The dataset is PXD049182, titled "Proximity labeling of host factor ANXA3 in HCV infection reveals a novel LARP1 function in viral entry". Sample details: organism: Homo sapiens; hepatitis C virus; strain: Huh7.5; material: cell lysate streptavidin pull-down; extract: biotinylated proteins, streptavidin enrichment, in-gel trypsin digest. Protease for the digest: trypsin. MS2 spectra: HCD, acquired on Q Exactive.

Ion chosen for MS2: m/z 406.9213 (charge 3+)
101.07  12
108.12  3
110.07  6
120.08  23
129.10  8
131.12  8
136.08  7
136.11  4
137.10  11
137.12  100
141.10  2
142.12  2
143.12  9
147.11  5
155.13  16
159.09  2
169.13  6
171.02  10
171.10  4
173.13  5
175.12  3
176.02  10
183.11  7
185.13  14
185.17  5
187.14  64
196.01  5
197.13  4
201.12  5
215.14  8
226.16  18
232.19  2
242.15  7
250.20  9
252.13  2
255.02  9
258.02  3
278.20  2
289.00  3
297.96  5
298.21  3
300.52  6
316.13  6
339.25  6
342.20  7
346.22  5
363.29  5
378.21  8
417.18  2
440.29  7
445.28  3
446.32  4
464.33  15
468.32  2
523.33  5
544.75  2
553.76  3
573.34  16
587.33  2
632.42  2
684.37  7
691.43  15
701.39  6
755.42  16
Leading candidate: TLK[+8.0142]IPAM[+15.9949]TIAK[+8.0142]
Confidence: confident
Modifications: a heavy SILAC label on K3, oxidation on M7 and a heavy SILAC label on K11 | Share of listed intensity explained: 53% | Backbone bonds with an ion: 7 of 10 | Source protein: 60 kDa heat shock protein, mitochondrial (HSPD1, P10809) | Order taken from the database: T1-L2, K3-I4, P5-A6
Fragment matches: 155.13 y1, 226.16 y2, 339.25 y3, 440.29 y4, 587.33 y5, 755.42 y7, 378.21 y7(2+), 215.14 b2, 464.33 b4, 632.42 b6, 137.12 y1-18, 523.33 y5-64, 691.43 y7-64, 346.22 y7-64(2+), 197.13 b2-18, 446.32 b4-18, 187.14 a2, 316.13 PAM[+15.9949] internal, 363.29 LK[+8.0142]I internal, 417.18 PAM[+15.9949]T internal